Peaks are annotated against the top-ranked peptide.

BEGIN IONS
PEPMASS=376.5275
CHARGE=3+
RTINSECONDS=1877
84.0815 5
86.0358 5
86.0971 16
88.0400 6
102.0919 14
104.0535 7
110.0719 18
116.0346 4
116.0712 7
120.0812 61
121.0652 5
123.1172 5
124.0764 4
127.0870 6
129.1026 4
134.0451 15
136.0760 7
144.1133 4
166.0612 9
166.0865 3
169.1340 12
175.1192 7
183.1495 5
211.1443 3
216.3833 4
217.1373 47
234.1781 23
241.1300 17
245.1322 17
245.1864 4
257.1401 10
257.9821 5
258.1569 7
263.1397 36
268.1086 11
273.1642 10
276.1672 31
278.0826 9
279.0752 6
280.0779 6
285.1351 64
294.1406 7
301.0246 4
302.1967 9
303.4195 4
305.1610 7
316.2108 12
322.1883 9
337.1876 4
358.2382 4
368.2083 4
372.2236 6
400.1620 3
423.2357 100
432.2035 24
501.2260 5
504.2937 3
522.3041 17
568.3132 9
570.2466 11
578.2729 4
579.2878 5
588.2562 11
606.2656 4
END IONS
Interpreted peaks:
ion	m/z
imm(H)	110.0719
imm(F)	120.0812
y1	166.0865
a2	257.1401
internal TR	258.1569
b2	285.1351
y2-NH3	305.1610
y2	322.1883
y3	423.2357
b3	432.2035
b4-H2O	501.2260
y4-H2O	504.2937
y4	522.3041
a5	578.2729
b5-H2O	588.2562
b5	606.2656
Candidates:
#1 FHFSSVTRF	99%
Calculated mass: 1126.5560 Da | Share of listed intensity explained: 43% | Order not shown by the fragments: F1-H2

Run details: Sampled organism(s): Candidatus Nitrospira inopinata. Enzymatic digestion was performed using trypsin. Mass spectrometer Q Exactive HF, fragmentation HCD.